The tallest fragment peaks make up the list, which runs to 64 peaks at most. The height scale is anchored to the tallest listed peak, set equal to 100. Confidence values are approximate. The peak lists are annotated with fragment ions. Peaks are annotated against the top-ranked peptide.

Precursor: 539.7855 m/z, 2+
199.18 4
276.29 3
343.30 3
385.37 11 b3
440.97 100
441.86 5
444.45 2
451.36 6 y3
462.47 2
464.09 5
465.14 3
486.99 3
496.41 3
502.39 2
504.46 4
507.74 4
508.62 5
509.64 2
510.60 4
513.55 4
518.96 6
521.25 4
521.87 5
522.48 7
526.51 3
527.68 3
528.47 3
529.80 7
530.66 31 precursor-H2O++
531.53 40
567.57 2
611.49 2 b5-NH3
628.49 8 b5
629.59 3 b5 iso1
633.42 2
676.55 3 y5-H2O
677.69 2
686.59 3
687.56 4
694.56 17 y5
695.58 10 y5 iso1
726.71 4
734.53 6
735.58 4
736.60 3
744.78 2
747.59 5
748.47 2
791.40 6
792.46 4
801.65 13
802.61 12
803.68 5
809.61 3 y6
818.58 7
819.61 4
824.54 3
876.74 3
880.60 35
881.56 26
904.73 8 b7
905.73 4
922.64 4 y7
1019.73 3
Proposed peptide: RLDNEYIR (99%)
Modifications: none
Chemical formula: C46H75N15O15
Mass error: -0.2 ppm
Explained intensity: 21%
Residues the ladder does not order: N4-E5, Y6-I7

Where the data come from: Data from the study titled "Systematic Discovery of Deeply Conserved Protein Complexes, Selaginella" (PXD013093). Sample: Selaginella moellendorffii. Experimental condition: run type: fraction series; material: green tissue; extract: native protein extract, size exclusion chromatography; fraction: SEC fraction 23. Protein cleavage by trypsin. Tandem mass spectra were obtained on Orbitrap Fusion Lumos. Fragments were measured at unit resolution, so match them within 0.5 m/z.